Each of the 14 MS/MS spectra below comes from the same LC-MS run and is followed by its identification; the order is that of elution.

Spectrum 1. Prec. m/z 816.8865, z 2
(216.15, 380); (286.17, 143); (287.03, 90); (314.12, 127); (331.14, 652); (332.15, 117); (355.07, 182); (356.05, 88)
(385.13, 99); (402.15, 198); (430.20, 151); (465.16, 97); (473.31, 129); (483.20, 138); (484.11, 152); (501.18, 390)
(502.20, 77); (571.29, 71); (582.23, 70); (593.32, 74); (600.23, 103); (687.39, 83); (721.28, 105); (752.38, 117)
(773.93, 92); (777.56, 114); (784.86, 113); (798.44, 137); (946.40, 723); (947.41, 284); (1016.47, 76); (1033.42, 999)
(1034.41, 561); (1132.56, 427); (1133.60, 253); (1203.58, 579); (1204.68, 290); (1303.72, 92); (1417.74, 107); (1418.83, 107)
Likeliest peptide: SQDVAVSPQQQQCSK - 90%
Peak annotations: 216.15: b2, 314.12: b3-NH3, 331.14: b3, 402.15: a4, 430.20: b4, 465.16: y4, 473.31: a5, 483.20: b5-H2O, 484.11: b5-NH3, 501.18: b5, 502.20: b5 isotope, 582.23: b6-H2O, 593.32: y5, 600.23: b6, 687.39: b7, 721.28: y6, 946.40: y8, 947.41: y8 isotope, 1016.47: y9-NH3, 1033.42: y9, 1034.41: y9 isotope, 1132.56: y10, 1133.60: y10 isotope, 1203.58: y11, 1204.68: y11 isotope, 1417.74: y13, 1418.83: y13 isotope

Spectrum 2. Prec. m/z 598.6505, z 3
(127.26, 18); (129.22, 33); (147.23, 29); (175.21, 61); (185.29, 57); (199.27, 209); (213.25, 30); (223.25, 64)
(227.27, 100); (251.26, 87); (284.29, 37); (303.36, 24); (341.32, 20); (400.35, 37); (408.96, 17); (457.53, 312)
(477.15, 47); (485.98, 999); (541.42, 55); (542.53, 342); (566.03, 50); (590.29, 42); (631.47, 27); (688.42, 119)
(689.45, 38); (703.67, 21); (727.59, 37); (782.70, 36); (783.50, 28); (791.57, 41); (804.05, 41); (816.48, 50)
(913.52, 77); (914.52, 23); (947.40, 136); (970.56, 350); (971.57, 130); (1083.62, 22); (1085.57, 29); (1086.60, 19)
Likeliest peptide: VLQCHKPVHAEYLEK - 90%
Peak annotations: 129.22: y1-H2O, 147.23: y1, 185.29: a2, 213.25: b2, 703.67: b12++, 727.59: y12++, 791.57: y13++, 1085.57: y9, 1086.60: y9 isotope

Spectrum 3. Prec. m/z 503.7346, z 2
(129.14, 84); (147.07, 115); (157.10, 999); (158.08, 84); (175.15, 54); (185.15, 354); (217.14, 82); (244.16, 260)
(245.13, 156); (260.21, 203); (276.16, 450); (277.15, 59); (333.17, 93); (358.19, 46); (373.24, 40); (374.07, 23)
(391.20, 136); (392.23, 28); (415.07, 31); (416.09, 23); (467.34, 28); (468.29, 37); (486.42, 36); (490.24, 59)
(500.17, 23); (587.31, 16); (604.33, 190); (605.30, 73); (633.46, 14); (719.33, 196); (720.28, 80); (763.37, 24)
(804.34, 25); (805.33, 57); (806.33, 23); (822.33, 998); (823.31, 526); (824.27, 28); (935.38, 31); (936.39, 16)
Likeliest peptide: ALCDNVDTR - 90%
Peak annotations: 157.10: a2, 175.15: y1, 185.15: b2, 260.21: a3, 276.16: y2, 373.24: y3-H2O, 391.20: y3, 392.23: y3 isotope, 468.29: y8++, 490.24: y4, 500.17: b5-NH3, 587.31: y5-NH3, 604.33: y5, 605.30: y5 isotope, 719.33: y6, 720.28: y6 isotope, 805.33: y7-NH3, 806.33: y7-NH3 isotope, 822.33: y7, 823.31: y7 isotope, 935.38: y8, 936.39: y8 isotope

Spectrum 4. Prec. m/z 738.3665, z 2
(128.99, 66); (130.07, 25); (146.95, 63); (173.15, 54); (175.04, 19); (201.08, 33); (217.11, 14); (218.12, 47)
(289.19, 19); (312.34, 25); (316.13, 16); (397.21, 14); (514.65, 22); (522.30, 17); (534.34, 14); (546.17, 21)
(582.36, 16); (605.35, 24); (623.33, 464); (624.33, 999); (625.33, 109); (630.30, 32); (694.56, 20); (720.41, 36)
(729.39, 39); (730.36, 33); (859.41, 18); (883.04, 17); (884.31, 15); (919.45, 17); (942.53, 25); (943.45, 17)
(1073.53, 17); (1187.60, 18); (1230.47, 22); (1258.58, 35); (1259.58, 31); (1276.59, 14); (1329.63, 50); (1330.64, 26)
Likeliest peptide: TVENLRNDMNAAK - 90%
Peak annotations: 128.99: y1-H2O, 173.15: a2, 218.12: y2, 289.19: y3, 312.34: b3-H2O, 534.34: y5, 729.39: p-H2O++, 942.53: b8, 943.45: b8 isotope, 1073.53: b9, 1187.60: b10, 1329.63: b12, 1330.64: b12 isotope

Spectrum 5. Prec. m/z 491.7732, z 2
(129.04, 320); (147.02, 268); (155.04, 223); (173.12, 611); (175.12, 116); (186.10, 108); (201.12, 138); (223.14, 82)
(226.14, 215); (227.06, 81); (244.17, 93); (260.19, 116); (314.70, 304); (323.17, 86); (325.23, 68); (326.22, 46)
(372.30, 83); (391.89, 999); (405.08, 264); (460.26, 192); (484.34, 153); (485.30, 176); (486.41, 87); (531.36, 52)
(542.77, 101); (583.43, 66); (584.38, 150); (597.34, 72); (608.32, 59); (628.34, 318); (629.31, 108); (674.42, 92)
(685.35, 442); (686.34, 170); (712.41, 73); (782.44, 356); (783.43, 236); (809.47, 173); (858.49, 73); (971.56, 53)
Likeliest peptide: SLPGPAPCLK - 90%
Peak annotations: 129.04: y1-H2O, 147.02: y1, 173.12: a2, 201.12: b2, 260.19: y2, 314.70: y6++, 391.89: y8++, 460.26: y4, 531.36: y5, 628.34: y6, 629.31: y6 isotope, 685.35: y7, 686.34: y7 isotope, 782.44: y8

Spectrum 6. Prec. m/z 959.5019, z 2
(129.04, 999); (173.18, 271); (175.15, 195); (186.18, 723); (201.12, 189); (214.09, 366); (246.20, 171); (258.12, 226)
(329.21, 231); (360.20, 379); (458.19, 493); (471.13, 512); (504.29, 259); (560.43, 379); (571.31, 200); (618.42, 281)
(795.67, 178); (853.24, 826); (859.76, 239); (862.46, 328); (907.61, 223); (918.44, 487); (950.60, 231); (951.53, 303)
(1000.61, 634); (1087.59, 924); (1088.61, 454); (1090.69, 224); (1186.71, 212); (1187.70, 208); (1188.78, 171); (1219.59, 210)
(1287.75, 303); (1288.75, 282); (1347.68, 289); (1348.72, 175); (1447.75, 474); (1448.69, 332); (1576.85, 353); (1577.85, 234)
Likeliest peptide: NVKEGCTVSPETISLNVK - 90%
Peak annotations: 129.04: y1-H2O, 186.18: a2, 214.09: b2, 246.20: y2, 360.20: y3, 471.13: b4, 560.43: y5, 853.24: y16++, 918.44: b9, 950.60: p-H2O++, 1000.61: y9, 1087.59: y10, 1088.61: y10 isotope, 1186.71: y11, 1287.75: y12, 1288.75: y12 isotope, 1447.75: y14, 1448.69: y14 isotope, 1576.85: y15, 1577.85: y15 isotope

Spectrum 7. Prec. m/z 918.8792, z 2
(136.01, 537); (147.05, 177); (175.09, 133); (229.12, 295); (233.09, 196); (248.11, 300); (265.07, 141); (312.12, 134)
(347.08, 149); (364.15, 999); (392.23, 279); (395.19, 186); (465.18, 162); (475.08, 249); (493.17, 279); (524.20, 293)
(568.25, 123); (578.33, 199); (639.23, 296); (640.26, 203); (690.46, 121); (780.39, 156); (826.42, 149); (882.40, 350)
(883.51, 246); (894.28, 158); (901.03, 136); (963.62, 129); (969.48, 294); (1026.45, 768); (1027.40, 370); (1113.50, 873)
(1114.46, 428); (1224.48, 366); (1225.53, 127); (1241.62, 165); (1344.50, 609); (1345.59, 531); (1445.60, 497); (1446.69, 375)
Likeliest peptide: GGGGYTCQSGSGWDEFTK - 90%
Peak annotations: 136.01: immonium Y, 147.05: y1, 229.12: b4, 248.11: y2, 364.15: a5, 392.23: b5, 395.19: y3, 465.18: a6, 475.08: b6-H2O, 493.17: b6, 524.20: y4, 568.25: a7, 578.33: b7-H2O, 639.23: y5, 882.40: y7, 883.51: y7 isotope, 969.48: y8, 1026.45: y9, 1027.40: y9 isotope, 1113.50: y10, 1114.46: y10 isotope, 1224.48: y11-NH3, 1225.53: y11-NH3 isotope, 1241.62: y11, 1344.50: y12, 1345.59: y12 isotope, 1445.60: y13, 1446.69: y13 isotope

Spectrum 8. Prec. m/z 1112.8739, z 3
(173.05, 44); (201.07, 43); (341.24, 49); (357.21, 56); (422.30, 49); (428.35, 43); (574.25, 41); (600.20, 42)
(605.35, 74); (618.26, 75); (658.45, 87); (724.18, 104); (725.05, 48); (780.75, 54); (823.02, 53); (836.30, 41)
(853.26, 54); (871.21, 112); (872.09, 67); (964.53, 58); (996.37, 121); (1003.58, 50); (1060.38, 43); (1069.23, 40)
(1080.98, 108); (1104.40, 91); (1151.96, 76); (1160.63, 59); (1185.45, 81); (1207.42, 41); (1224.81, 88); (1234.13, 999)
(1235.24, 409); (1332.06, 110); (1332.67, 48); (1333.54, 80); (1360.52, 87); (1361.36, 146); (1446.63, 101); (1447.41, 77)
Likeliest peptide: AESSAGDGPVPYSQGSSSLIMPRPNSVAATSSTK - 90%
Peak annotations: 173.05: a2, 201.07: b2, 422.30: y4, 600.20: b7-H2O, 618.26: b7, 658.45: y13++ or y20-H2O+++, 724.18: y14++, 853.26: b10-H2O, 871.21: b10, 872.09: b10 isotope, 964.53: y29+++, 996.37: y20++, 1185.45: y23++, 1224.81: y24-H2O++, 1332.06: y26++, 1360.52: y27++, 1446.63: y14

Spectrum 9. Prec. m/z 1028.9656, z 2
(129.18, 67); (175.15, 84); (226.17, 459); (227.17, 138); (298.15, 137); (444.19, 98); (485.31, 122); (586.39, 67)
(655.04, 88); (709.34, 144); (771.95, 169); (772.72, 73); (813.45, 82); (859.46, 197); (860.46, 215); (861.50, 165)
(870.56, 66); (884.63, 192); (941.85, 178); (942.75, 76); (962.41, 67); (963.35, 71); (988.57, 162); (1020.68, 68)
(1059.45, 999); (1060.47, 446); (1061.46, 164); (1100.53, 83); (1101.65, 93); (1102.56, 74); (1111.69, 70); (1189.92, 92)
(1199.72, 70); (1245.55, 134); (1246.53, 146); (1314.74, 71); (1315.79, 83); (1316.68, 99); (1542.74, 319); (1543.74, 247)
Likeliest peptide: GTMPQPEAWPGASCAETPAR - 90%
Peak annotations: 175.15: y1, 444.19: y4, 771.95: y15++, 884.63: y17++, 962.41: y10, 1020.68: p-NH3++, 1059.45: y11, 1060.47: y11 isotope, 1245.55: y12, 1316.68: y13, 1542.74: y15, 1543.74: y15 isotope

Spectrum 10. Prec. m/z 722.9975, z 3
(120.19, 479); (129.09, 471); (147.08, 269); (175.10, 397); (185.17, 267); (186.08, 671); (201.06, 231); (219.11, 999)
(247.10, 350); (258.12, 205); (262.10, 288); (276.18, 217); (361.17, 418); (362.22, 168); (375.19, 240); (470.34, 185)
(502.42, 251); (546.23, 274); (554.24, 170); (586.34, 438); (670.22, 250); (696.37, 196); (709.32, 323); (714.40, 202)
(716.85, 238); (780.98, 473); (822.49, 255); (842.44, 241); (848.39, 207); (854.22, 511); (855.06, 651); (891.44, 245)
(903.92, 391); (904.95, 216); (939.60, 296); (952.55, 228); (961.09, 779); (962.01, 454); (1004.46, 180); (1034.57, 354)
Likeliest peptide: M[+15.9949]NCDRVFNVFCLYGNVEK - 90%
Peak annotations: 120.19: immonium F, 129.09: y1-H2O, 147.08: y1, 258.12: y2-H2O, 262.10: b2, 276.18: y2, 375.19: y3, 546.23: y5, 586.34: y10++, 709.32: y6, 716.85: y12++, 822.49: y7

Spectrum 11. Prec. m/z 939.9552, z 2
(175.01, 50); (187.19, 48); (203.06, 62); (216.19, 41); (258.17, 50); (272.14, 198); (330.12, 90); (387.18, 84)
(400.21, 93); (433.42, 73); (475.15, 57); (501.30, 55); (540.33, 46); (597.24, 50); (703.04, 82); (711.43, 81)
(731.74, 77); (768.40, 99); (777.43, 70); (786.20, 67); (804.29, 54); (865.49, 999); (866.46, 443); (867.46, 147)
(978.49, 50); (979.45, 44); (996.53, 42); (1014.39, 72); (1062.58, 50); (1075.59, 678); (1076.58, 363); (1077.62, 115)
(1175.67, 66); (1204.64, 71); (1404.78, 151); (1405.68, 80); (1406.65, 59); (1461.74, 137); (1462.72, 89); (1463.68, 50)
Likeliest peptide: DSSQGPCEPLPGPLTQPR - 90%
Peak annotations: 203.06: b2, 272.14: y2, 400.21: y3, 475.15: b5, 501.30: y4, 597.24: y5-NH3, 703.04: y13++, 711.43: y6, 768.40: y7, 786.20: b8-H2O, 804.29: b8, 865.49: y8, 866.46: y8 isotope, 978.49: y9, 996.53: b10-H2O, 1014.39: b10, 1075.59: y10, 1076.58: y10 isotope, 1204.64: y11, 1404.78: y13, 1405.68: y13 isotope, 1461.74: y14, 1462.72: y14 isotope

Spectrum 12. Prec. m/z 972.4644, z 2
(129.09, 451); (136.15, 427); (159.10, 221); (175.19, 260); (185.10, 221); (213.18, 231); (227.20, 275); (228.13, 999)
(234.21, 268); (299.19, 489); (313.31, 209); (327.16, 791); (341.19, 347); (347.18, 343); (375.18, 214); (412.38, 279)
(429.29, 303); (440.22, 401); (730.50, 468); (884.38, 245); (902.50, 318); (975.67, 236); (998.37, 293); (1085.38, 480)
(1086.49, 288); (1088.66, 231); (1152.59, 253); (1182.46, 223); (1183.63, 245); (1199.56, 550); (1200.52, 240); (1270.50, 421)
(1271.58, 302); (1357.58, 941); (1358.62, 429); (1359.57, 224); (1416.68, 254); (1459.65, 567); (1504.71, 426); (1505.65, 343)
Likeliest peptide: GGLVLFSANSNSSCMELSK - 90%
Peak annotations: 129.09: y1-H2O, 228.13: b3, 234.21: y2, 299.19: a4, 327.16: b4, 347.18: y3, 412.38: a5, 440.22: b5, 884.38: y8, 998.37: y9, 1085.38: y10, 1086.49: y10 isotope, 1182.46: y11-NH3, 1199.56: y11, 1200.52: y11 isotope, 1270.50: y12, 1271.58: y12 isotope, 1357.58: y13, 1358.62: y13 isotope, 1504.71: y14, 1505.65: y14 isotope

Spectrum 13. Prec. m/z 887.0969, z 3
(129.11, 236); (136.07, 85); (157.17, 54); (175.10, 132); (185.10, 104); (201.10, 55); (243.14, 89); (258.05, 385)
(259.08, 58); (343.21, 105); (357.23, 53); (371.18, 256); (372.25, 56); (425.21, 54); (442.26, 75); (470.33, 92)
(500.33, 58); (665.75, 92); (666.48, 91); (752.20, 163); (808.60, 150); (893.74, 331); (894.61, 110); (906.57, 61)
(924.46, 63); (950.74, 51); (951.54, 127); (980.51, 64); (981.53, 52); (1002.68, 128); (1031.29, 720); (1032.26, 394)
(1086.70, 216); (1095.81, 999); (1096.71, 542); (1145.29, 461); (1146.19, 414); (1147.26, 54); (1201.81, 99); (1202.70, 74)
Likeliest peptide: GAELVEGCDGILGDNFRPTQPLSDR - 90%
Peak annotations: 129.11: b2, 157.17: y1-H2O, 175.10: y1, 258.05: b3, 343.21: a4, 371.18: b4, 372.25: b4 isotope, 442.26: a5, 470.33: b5, 665.75: b14++ or y11++, 752.20: y13++, 808.60: y14++, 893.74: y16++, 1002.68: y18++, 1031.29: y19++, 1086.70: y20-H2O++, 1095.81: y20++, 1145.29: y21++, 1201.81: y22++

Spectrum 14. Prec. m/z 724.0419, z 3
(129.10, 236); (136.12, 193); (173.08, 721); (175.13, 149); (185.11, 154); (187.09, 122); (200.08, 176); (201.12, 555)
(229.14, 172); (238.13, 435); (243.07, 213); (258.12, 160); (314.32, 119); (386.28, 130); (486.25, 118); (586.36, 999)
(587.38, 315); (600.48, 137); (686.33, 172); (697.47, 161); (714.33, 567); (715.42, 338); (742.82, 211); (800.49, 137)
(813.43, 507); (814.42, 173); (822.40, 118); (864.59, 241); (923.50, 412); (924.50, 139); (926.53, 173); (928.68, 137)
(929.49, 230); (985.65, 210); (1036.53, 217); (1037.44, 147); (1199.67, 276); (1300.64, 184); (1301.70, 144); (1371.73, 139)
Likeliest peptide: SLLEQDLATYITECSSLKR - 90%
Peak annotations: 136.12: immonium Y, 173.08: a2, 175.13: y1, 201.12: b2, 314.32: b3, 486.25: b9++ or y4-NH3, 600.48: y10++, 686.33: b6 or y12++, 742.82: y13++, 800.49: y14++, 822.40: y7, 864.59: y15++, 923.50: y8, 924.50: y8 isotope, 985.65: y17++, 1036.53: y9, 1037.44: y9 isotope, 1199.67: y10, 1300.64: y11, 1301.70: y11 isotope, 1371.73: y12

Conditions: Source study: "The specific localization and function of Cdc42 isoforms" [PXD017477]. Species: Homo sapiens. Recorded for this sample: strain: HEK; material: cell lysate; extract: GFP-Trap immunoprecipitation, on-bead trypsin/LysC digest; time: 2 days after transfection. The sample was digested using trypsin. Instrument: Orbitrap Fusion; fragmentation: HCD. Low-resolution MS/MS; allow 0.5 m/z on fragment masses.